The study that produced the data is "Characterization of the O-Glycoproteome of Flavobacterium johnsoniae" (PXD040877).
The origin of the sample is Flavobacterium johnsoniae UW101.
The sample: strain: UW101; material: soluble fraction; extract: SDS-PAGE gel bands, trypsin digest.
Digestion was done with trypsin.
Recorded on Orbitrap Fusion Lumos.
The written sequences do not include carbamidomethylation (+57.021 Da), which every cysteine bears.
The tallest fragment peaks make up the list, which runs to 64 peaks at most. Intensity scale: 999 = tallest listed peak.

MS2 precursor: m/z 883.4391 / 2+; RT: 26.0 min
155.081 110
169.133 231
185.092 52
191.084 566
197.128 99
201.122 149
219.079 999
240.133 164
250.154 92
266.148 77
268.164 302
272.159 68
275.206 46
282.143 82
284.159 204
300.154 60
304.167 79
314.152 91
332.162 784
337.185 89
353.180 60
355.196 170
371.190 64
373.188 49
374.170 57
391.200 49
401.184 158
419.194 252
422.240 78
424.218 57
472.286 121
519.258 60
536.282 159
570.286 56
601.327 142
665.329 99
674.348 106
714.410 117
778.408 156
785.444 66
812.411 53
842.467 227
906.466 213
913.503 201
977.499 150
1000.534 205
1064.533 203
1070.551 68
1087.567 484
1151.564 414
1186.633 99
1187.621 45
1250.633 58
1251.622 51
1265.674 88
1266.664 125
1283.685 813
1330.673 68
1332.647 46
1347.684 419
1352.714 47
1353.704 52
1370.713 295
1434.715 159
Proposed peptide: M[Oxidation]ALSPVSSAGALENM[Oxidation]KK
Probability correct: 99%
Mods: oxidation on M1 and oxidation on M15
Precursor mass error: -6.4 ppm
Share of listed intensity explained: 87%
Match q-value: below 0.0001
Observed mass: 1764.864 Da
Order not shown by the fragments: M1-A2, G10-A11
Fragment annotation:
155.081 110 b2-CH4SO
169.133 231 internal PV-CO
185.092 52 internal SP
191.084 566 a2
197.128 99 internal PV
201.122 149 internal LS
219.079 999 b2
240.133 164 ?
250.154 92 ?
266.148 77 internal SPV-H2O
268.164 302 b3-CH4SO
272.159 68 internal ALS
275.206 46 y2
282.143 82 ?
284.159 204 internal SPV
300.154 60 ?
304.167 79 a3
314.152 91 b3-H2O
332.162 784 b3
337.185 89 ?
353.180 60 ?
355.196 170 b4-CH4SO
371.190 64 internal SPVS
373.188 49 ?
374.170 57 ?
391.200 49 a4
401.184 158 b4-H2O
419.194 252 b4
422.240 78 y3
424.218 57 ?
472.286 121 y4-CH4SO
519.258 60 y4-NH3
536.282 159 y4
570.286 56 ?
601.327 142 y5-CH4SO
665.329 99 y5
674.348 106 y13 2+
714.410 117 y6-CH4SO
778.408 156 y6
785.444 66 y7-CH4SO
812.411 53 ?
842.467 227 y8-CH4SO
906.466 213 y8
913.503 201 y9-CH4SO
977.499 150 y9
1000.534 205 y10-CH4SO
1064.533 203 y10
1070.551 68 ?
1087.567 484 y11-CH4SO
1151.564 414 y11
1186.633 99 y12-CH4SO
1187.621 45 ?
1250.633 58 y12
1251.622 51 ?
1265.674 88 ?
1266.664 125 ?
1283.685 813 y13-CH4SO
1330.673 68 ?
1332.647 46 ?
1347.684 419 y13
1352.714 47 ?
1353.704 52 ?
1370.713 295 y14-CH4SO
1434.715 159 y14